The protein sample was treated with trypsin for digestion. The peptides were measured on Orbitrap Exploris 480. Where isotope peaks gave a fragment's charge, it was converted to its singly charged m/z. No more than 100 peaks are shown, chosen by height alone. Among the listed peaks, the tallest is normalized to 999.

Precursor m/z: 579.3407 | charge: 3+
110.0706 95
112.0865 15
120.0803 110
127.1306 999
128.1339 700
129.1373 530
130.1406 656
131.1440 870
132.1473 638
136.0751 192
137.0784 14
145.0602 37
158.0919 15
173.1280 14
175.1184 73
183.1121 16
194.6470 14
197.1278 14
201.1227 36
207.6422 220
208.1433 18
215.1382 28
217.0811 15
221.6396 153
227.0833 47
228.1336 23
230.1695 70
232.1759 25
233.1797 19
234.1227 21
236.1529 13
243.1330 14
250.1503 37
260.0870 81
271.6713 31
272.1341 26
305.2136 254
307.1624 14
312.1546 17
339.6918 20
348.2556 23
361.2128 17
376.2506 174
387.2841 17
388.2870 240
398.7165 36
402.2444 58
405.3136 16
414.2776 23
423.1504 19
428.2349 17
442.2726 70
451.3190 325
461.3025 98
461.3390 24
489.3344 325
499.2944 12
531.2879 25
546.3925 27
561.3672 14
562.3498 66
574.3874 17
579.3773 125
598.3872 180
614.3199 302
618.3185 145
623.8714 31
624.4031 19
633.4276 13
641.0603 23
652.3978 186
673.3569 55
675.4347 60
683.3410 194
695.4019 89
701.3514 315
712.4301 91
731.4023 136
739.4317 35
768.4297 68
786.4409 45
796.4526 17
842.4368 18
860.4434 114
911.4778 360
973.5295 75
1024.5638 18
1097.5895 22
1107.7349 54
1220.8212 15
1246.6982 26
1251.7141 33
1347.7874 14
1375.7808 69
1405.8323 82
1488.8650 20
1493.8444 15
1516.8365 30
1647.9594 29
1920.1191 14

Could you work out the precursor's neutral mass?
1735.000 Da, obtained as 3 × (m/z − 1.00728).

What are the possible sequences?
(+304.21)-AIYSGDLNFK(+304.21)
Chance of being right: 0.90

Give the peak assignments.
[(451.3190, "y1"), (598.3872, "y2"), (712.4301, "y3"), (376.2506, "b1"), (489.3344, "b2"), (652.3978, "b3"), (739.4317, "b4"), (796.4526, "b5"), (911.4778, "b6"), (1024.5638, "b7"), (695.4019, "y3-NH3"), (348.2556, "a1"), (461.3390, "a2"), (624.4031, "a3"), (260.0870, "SGD internal"), (423.1504, "YSGD internal"), (120.0803, "imm. F"), (136.0751, "imm. Y"), (305.2136, "whole tag"), (127.1306, "tag reporter"), (128.1339, "tag reporter"), (129.1373, "tag reporter"), (130.1406, "tag reporter"), (131.1440, "tag reporter"), (132.1473, "tag reporter"), (137.0784, "imm. Y isotope")]

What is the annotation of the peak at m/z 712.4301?
m/z 712.4301 is y3: the last 3 residues (NFK), charge 1+.

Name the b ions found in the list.
b1, b2, b3, b4, b5, b6 and b7.

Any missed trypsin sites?
No missed cleavages.